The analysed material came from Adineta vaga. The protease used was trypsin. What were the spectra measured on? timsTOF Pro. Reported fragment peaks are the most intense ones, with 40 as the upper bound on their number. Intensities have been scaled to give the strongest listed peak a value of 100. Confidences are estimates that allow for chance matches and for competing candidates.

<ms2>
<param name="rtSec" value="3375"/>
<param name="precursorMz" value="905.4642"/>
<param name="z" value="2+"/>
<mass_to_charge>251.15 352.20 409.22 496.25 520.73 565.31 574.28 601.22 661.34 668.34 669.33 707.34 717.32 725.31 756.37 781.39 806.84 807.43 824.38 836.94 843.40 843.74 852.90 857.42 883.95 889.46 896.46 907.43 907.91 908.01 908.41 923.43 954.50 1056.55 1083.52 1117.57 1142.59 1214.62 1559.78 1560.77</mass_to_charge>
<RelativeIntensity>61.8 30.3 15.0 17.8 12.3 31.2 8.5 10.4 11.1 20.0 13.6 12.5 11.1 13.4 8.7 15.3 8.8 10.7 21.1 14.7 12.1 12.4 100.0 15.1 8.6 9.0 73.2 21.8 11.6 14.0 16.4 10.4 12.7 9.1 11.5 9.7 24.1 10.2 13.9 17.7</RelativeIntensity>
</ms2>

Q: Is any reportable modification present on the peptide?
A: No.

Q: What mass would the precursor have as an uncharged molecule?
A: By the relation M = (m/z − 1.00728) × 2, M is 1808.914 Da.

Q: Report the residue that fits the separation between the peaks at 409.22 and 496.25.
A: With a residue mass of 87.03, serine (S) matches the gap of 87.03.

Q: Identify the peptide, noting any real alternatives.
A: HLTGSTASTFLEYVQR [high, 99%]

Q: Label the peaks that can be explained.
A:
mz,ion
565.31,y4+
807.43,y6+
954.50,y7+
1142.59,y9+
1559.78,y14+
836.94,y15++
251.15,b2+
352.20,b3+
409.22,b4+
496.25,b5+
668.34,b7+
896.46,p-H2O++
1560.77,y14+ 13C

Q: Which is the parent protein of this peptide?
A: Small ribosomal subunit protein uS10m (EDS130_LOCUS28346, A0A813WUS2, Adineta ricciae), residues 133 to 148; it is shared, with other genes numbering 1.

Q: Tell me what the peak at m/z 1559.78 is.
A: The signal at m/z 1559.78 is annotated y14+: the last 14 residues (TGSTASTFLEYVQR), charge 1+.

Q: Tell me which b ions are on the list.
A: b2, b3, b4, b5 and b7.